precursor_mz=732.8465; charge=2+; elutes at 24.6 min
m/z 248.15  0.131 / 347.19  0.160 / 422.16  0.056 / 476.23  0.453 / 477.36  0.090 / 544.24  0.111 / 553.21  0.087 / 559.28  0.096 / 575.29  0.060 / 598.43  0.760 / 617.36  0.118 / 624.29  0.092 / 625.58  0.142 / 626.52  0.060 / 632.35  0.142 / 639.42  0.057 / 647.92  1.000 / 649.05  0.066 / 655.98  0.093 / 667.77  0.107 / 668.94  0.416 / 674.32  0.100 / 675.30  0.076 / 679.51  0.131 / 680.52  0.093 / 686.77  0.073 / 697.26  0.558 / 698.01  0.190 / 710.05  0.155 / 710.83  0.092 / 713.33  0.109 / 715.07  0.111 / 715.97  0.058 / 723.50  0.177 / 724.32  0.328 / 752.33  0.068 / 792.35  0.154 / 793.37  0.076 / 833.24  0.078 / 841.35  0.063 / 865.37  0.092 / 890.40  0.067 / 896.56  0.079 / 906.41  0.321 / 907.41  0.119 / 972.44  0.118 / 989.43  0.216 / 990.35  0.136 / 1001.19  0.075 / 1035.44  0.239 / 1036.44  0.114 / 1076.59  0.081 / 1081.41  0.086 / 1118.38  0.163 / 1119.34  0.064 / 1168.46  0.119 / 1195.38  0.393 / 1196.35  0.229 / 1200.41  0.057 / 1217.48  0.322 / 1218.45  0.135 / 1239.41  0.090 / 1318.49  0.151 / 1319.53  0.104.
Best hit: GIVC(cam)ENC(cam)GVEVTK (confidence 0.99)
Monoisotopic mass: 1463.6749 Da; Share of listed intensity explained: 58%; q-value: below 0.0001; Species: Eubacterium limosum; Neutral mass: 1463.678 Da; Residues whose order the peaks leave open: G1-I2
Explained peaks: y2 248.15, y3 347.19, y4 476.23, y5 575.29, y6 632.35, y7 792.35, y8 906.41, y9 1035.44, y10 1195.38, y10^2 598.43, y11^2 647.92, b5 559.28, b7 833.24, b8 890.40, b9 989.43, b10 1118.38, b11 1217.48, b12 1318.49, b9-NH3 972.44, b11-NH3 1200.41, y4+i 477.36, y7+i 793.37, y8+i 907.41, b9+i 990.35, y9+i 1036.44, b10+i 1119.34, y10+i 1196.35, b11+i 1218.45, b12+i 1319.53

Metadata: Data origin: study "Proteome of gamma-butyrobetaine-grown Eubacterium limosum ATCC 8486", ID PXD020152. Source organism: Eubacterium limosum. Cells lysed (RIPA, urea/thiourea), TCA precipitated, reduced, alkylated, trypsin digested; online 2D LC (high-pH C18 in 8 fractions, then low-pH C18) on Orbitrap Fusion, data-dependent MS/MS. Sample details: strain: ATCC 8486; genome: CP019962.1; material: cells; treatment: gamma-butyrobetaine as growth substrate; dose: 50 mM; medium: defined anaerobic low salt medium. Proteolytic enzyme: trypsin. Mass spectrometer used: Orbitrap Fusion. Fragment m/z values are accurate only to about 0.5.